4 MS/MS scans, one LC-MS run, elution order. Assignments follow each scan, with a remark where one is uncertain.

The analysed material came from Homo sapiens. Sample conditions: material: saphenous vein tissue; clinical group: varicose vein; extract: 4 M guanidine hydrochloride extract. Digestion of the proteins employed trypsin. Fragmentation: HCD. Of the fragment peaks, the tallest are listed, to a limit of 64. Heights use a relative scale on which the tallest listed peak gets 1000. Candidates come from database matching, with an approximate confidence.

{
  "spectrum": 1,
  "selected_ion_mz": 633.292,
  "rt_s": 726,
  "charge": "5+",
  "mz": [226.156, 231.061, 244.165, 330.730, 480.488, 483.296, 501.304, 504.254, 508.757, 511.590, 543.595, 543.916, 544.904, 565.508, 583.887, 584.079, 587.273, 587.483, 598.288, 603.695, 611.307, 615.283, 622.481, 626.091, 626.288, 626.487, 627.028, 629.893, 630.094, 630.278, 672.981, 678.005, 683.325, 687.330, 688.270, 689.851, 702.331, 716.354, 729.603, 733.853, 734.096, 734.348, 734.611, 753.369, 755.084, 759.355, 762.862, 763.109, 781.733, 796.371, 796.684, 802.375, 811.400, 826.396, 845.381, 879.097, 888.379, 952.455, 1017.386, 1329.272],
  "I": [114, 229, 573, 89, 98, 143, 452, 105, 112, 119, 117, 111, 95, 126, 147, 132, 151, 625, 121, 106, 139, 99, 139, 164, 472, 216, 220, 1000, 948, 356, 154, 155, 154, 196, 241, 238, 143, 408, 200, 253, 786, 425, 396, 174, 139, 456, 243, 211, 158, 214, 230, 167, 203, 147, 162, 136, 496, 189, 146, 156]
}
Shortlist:
#1 N(deam)DWRDAEENKKEDKEKEEEEEEKPK: 90%
Molecular formula: C131H204N36O55; Protein's organism: Homo sapiens
Fragment assignments:
p-NH3^5: 629.893
p-NH3^5 isotope: 630.094
y2: 244.165
y4: 501.304
b10++: 630.278
b5: 688.270
b2: 231.061
y15++: 952.455
y16+++: 678.005
b16+++: 672.981
b14+++: 587.273
b8: 1017.386
y4-H2O: 483.296
y11++: 702.331
y2-H2O: 226.156

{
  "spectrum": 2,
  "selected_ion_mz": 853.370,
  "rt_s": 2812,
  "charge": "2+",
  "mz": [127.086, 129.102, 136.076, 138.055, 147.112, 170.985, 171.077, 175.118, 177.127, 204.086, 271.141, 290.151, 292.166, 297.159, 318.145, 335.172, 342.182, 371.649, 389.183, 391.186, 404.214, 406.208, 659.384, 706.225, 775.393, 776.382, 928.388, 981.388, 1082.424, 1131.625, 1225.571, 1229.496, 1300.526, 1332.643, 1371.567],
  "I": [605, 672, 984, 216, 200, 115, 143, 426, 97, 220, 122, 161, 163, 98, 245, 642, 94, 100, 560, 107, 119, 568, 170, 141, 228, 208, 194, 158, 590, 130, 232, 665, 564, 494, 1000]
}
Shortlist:
#1 (carb)-YKAAFTEC(cam)C(cam)QAADK: 99%
Molecular formula: C71H108N20O25S2; Protein's organism: Homo sapiens
Fragment assignments:
y12: 1371.567
immonium Y: 136.076
y1-H2O: 129.102
y10: 1229.496
b2: 335.172
y9: 1082.424
b3: 406.208
y11: 1300.526
b3-NH3: 389.183
b2-NH3: 318.145
y1: 147.112
internal AAF: 290.151
y8: 981.388
internal QAA: 271.141
y4: 404.214

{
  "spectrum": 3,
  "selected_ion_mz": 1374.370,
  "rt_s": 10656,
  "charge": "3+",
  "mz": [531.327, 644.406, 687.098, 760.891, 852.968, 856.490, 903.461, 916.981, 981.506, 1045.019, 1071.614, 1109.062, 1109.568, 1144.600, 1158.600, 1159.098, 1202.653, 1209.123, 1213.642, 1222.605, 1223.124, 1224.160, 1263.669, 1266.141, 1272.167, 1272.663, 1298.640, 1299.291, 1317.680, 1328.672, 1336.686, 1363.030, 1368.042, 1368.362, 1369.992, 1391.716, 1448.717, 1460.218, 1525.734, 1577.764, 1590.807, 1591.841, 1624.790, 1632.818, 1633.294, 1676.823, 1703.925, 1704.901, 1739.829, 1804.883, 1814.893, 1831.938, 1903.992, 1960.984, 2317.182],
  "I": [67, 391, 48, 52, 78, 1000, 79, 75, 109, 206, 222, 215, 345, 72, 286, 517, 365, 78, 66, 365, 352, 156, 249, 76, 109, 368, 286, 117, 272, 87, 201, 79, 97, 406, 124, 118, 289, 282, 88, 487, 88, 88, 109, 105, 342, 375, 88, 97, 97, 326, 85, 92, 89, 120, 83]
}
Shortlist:
#1 KVHEEEIRELQAQLQ(deam)EQQVQVEMDMSKPDLTAALR: 30%
#2 KVHEEEIRELQAQ(deam)LQEQQVQVEMDMSKPDLTAALR: 20%
#3 KVHEEEIRELQAQLQEQQVQVEMDMSKPDLTAALR picked at isotope +1: 15%
#4 KVHEEEIRELQ(deam)AQLQEQQVQVEMDMSKPDLTAALR: 10%
Fragment assignments (first sequence):
y8: 856.490
b19++: 1159.098
y14: 1577.764
p-H2O+++: 1368.362
y6: 644.406
y15: 1676.823
b21++: 1272.663
y11: 1202.653
b20++: 1223.124
b18++: 1109.568
b27++: 1633.294
y16: 1804.883
y13: 1448.717
y33+++: 1298.640
b24++: 1460.218
y12: 1317.680
b10: 1263.669
y10: 1071.614
b11: 1391.716
b27-NH3++: 1624.790
b16++: 981.506
y17: 1903.992
b14: 1703.925
b25++: 1525.734
b13: 1590.807
b22-NH3++: 1328.672
b19: 2317.182
y22++: 1266.141
b15++: 916.981
y5: 531.327

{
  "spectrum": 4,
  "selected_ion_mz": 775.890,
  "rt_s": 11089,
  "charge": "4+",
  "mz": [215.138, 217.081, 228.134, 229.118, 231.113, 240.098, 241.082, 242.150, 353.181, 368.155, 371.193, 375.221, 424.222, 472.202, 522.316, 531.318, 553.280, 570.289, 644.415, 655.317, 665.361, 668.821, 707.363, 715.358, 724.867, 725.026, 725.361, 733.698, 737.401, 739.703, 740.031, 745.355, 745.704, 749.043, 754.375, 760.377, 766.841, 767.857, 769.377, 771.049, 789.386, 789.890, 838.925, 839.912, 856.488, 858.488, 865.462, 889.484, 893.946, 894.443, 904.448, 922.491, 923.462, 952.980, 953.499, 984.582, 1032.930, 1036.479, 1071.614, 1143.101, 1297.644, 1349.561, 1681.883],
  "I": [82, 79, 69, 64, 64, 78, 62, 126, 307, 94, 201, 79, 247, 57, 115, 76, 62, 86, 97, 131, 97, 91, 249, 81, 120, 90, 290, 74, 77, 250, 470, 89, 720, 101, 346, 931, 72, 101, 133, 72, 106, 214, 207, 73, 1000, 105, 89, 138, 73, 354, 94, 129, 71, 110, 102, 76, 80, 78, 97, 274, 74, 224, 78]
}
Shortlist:
#1 ELQAQLQEQQVQ(deam)VEMDMSKPDLTAALR: 45%
#2 ELQAQLQEQQVQVEMDMSKPDLTAALR picked at isotope +1: 30%
#3 ELQAQLQ(deam)EQQVQVEMDMSKPDLTAALR: 5%
#4 ELQAQLQEQ(deam)QVQVEMDMSKPDLTAALR: 5%
Protein's organism: Homo sapiens
Fragment assignments (first sequence):
y8: 856.488
y16-H2O++: 894.443
b3-H2O: 353.181
b4-H2O: 424.222
y15++: 838.925
b3: 371.193
y13++: 724.867
y17++: 952.980
y14++: 789.386
b6-H2O: 665.361
y6: 644.415
y10: 1071.614
b5: 570.289
a2: 215.138
y25++++: 715.358
y5: 531.318
y9: 984.582
b8-NH3: 923.462